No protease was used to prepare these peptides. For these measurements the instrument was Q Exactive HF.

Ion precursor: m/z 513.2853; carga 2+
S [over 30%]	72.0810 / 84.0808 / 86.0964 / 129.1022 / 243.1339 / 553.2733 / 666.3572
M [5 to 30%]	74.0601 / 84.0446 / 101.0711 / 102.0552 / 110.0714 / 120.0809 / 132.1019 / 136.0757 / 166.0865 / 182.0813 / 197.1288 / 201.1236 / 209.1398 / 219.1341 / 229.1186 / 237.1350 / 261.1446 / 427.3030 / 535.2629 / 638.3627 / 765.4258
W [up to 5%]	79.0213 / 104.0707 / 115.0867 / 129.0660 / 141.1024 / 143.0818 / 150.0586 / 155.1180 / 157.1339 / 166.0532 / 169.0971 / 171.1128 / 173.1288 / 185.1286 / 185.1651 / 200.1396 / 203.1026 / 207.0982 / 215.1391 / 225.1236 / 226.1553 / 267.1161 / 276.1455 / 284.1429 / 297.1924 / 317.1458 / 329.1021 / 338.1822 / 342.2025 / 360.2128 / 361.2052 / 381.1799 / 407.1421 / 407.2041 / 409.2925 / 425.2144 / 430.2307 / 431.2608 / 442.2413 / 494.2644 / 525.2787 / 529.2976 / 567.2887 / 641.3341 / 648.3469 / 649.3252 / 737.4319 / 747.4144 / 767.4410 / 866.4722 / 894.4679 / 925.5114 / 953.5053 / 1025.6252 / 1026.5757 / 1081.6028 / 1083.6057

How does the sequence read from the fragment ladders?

For precursor m/z 513.2853 and charge 2+: neutral mass 1024.556 Da.

Here is the y series, read from the C-terminus and starting from water plus a proton (19.018):
y1 132.1019: +113.0841 = L/I
y2 261.1446: +129.0427 = E
y3 360.2128: +99.0682 = V
The last y ion falls 665.35 short of MH+, which corresponds to a gap that this step does not resolve

Series: b; read from: N-terminus; start: a proton (1.007):
b2 237.1350: +236.1277 = a gap that may be H + V (this step gives no order)
b3 338.1822: +101.0472 = T
b4 425.2144: +87.0322 = S
b5 553.2733: +128.0589 = Q
b6 666.3572: +113.0839 = L/I
b7 765.4258: +99.0686 = V
b8 894.4679: +129.0421 = E
Delta mass, final b ion to full peptide (MH+ minus water): 113.08 = L/I

Result: {236.1277}TSQLVEL, incomplete where a mass is shown. Leu and Ile weigh the same, so both are written L.

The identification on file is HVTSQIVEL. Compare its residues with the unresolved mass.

236.1277 Da is HV, whose residues add up to 236.127.
The peptide's calculated mass is 1024.555 Da.

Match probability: 99%
What each peak is: 72.0810 (imm(V)), 74.0601 (imm(T)), 84.0446 (imm(E-H2O)), 86.0964 (imm(L/I)), 101.0711 (imm(Q)), 102.0552 (imm(E)), 110.0714 (imm(H)), 132.1019 (y1+), 173.1288 (int(VT-CO)), 201.1236 (int(VT)), 209.1398 (a2+), 229.1186 (int(VE)), 237.1350 (b2+), 243.1339 (y2-H2O+), 261.1446 (y2+), 317.1458 (int(TSQ)), 338.1822 (b3+), 342.2025 (y3-H2O+), 360.2128 (y3+), 407.2041 (b4-H2O+), 425.2144 (b4+), 430.2307 (int(TSQI)), 525.2787 (a5+), 535.2629 (b5-H2O+), 553.2733 (b5+), 638.3627 (a6+), 648.3469 (b6-H2O+), 649.3252 (b6-NH3+), 666.3572 (b6+), 737.4319 (a7+), 747.4144 (b7-H2O+), 765.4258 (b7+), 866.4722 (a8+), 894.4679 (b8+)